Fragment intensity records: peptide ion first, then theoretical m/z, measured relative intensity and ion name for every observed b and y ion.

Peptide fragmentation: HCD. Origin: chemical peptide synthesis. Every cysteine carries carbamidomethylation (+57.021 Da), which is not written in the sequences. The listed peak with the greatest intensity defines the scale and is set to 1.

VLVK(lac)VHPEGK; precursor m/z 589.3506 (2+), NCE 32
147.113 Th / 0.65 <y1>
204.134 Th / 0.67 <y2>
213.160 Th / 1.00 <b2>
312.228 Th / 0.07 <b3>
333.177 Th / 0.04 <y3>
430.230 Th / 0.74 <y4>
433.740 Th / 0.45 <y7^2+>
483.274 Th / 0.48 <y8^2+>
487.787 Th / 0.07 <b8^2+>
512.344 Th / 0.10 <b4>
539.816 Th / 0.49 <y9^2+>
567.289 Th / 0.81 <y5>
611.413 Th / 0.03 <b5>
666.357 Th / 0.28 <y6>
748.472 Th / 0.15 <b6>
866.473 Th / 0.30 <y7>
965.541 Th / 0.63 <y8>
974.567 Th / 0.03 <b8>
1078.625 Th / 0.12 <y9>

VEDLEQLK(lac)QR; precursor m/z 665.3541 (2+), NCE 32
175.119 Th / 0.37 <y1>
229.118 Th / 0.75 <b2>
303.178 Th / 0.28 <y2>
344.145 Th / 0.90 <b3>
437.243 Th / 0.04 <y6^2+>
457.229 Th / 0.06 <b4>
503.294 Th / 0.61 <y3>
586.272 Th / 0.04 <b5>
615.820 Th / 0.03 <y9^2+>
616.378 Th / 0.51 <y4>
714.330 Th / 0.09 <b6>
744.436 Th / 0.69 <y5>
873.479 Th / 0.69 <y6>
986.563 Th / 0.31 <y7>
1101.590 Th / 1.00 <y8>
1230.632 Th / 0.22 <y9>

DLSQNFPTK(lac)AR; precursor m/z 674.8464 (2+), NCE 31
175.119 Th / 0.09 <y1>
229.118 Th / 0.26 <b2>
246.156 Th / 0.11 <y2>
316.150 Th / 0.07 <b3>
322.690 Th / 0.04 <y5^2+>
396.224 Th / 0.02 <y6^2+>
446.272 Th / 0.05 <y3>
453.246 Th / 0.01 <y7^2+>
547.320 Th / 0.07 <y4>
552.272 Th / 0.01 <b9^2+>
558.252 Th / 0.01 <b5>
560.791 Th / 0.01 <y9^2+>
644.373 Th / 1.00 <y5>
705.320 Th / 0.05 <b6>
791.441 Th / 0.29 <y6>
905.484 Th / 0.33 <y7>
1033.542 Th / 0.07 <y8>
1103.537 Th / 0.04 <b9>
1120.575 Th / 0.08 <y9>
1174.574 Th / 0.01 <b10>

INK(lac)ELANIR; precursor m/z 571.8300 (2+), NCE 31
175.119 Th / 0.19 <y1>
228.134 Th / 0.24 <b2>
288.203 Th / 0.11 <y2>
293.687 Th / 0.01 <y5^2+>
402.246 Th / 0.21 <y3>
428.250 Th / 0.31 <b3>
458.267 Th / 0.21 <y7^2+>
473.283 Th / 0.46 <y4>
484.774 Th / 0.01 <b8^2+>
515.288 Th / 0.14 <y8^2+>
557.293 Th / 0.08 <b4>
586.367 Th / 0.83 <y5>
670.377 Th / 0.02 <b5>
715.410 Th / 1.00 <y6>
741.414 Th / 0.01 <b6>
855.457 Th / 0.02 <b7>
915.526 Th / 0.77 <y7>
968.541 Th / 0.01 <b8>
1029.569 Th / 0.30 <y8>

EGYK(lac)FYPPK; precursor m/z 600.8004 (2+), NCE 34
147.113 Th / 0.12 <y1>
187.071 Th / 0.04 <b2>
244.166 Th / 0.33 <y2>
341.218 Th / 1.00 <y3>
504.282 Th / 0.12 <y4>
507.768 Th / 0.01 <y7^2+>
536.279 Th / 0.03 <y8^2+>
550.251 Th / 0.02 <b4>
651.350 Th / 0.08 <y5>
697.319 Th / 0.01 <b5>
851.466 Th / 0.07 <y6>
1014.529 Th / 0.02 <y7>
1071.551 Th / 0.01 <y8>

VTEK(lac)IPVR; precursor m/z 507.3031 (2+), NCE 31
175.119 Th / 0.18 <y1>
201.123 Th / 0.34 <b2>
274.187 Th / 0.02 <y2>
330.166 Th / 0.10 <b3>
342.724 Th / 0.07 <y5^2+>
371.240 Th / 0.99 <y3>
407.245 Th / 0.07 <y6^2+>
457.769 Th / 0.14 <y7^2+>
484.324 Th / 0.44 <y4>
530.282 Th / 0.08 <b4>
684.440 Th / 0.56 <y5>
740.419 Th / 0.01 <b6>
813.483 Th / 1.00 <y6>
839.487 Th / 0.01 <b7>
914.531 Th / 0.48 <y7>

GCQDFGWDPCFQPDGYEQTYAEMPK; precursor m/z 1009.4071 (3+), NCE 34
147.113 Th / 0.30 <y1>
218.059 Th / 0.23 <b2>
244.166 Th / 1.00 <y2>
375.206 Th / 0.21 <y3>
461.145 Th / 0.23 <b4>
575.286 Th / 0.17 <y5>
738.349 Th / 0.15 <y6>
839.397 Th / 0.17 <y7>
851.314 Th / 0.11 <b7>
967.455 Th / 0.15 <y8>
1096.498 Th / 0.30 <y9>
1528.662 Th / 0.33 <y13>

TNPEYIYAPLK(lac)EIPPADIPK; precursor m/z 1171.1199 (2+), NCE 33
147.113 Th / 0.11 <y1>
216.098 Th / 0.14 <b2>
244.166 Th / 0.15 <y2>
442.193 Th / 0.11 <b4>
605.257 Th / 0.05 <b5>
718.341 Th / 0.05 <b6>
737.419 Th / 1.00 <y7>
850.503 Th / 0.05 <y8>
881.404 Th / 0.05 <b7>
1389.799 Th / 0.18 <y12>
1460.836 Th / 0.08 <y13>

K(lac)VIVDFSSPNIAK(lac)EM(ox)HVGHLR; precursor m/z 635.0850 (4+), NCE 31
175.119 Th / 1.00 <y1>
288.203 Th / 0.60 <y2>
300.192 Th / 0.35 <b2>
332.168 Th / 0.02 <y8^3+>
413.276 Th / 0.14 <b3>
433.227 Th / 0.07 <y7^2+>
482.283 Th / 0.14 <y4>
512.344 Th / 0.06 <b4>
530.612 Th / 0.34 <y13^3+>
559.623 Th / 0.08 <y14^3+>
581.352 Th / 0.06 <y5>
597.806 Th / 0.02 <y9^2+>
607.310 Th / 0.05 <b15^3+>
627.371 Th / 0.09 <b5>
633.325 Th / 0.20 <y10^2+>
672.364 Th / 0.02 <b12^2+>
689.867 Th / 0.08 <y11^2+>
718.411 Th / 0.03 <y6>
746.888 Th / 0.04 <y12^2+>
774.440 Th / 0.04 <b6>
788.407 Th / 0.03 <b20^3+>
795.414 Th / 0.25 <y13^2+>
838.930 Th / 0.05 <y14^2+>
861.472 Th / 0.02 <b7>
948.504 Th / 0.01 <b8>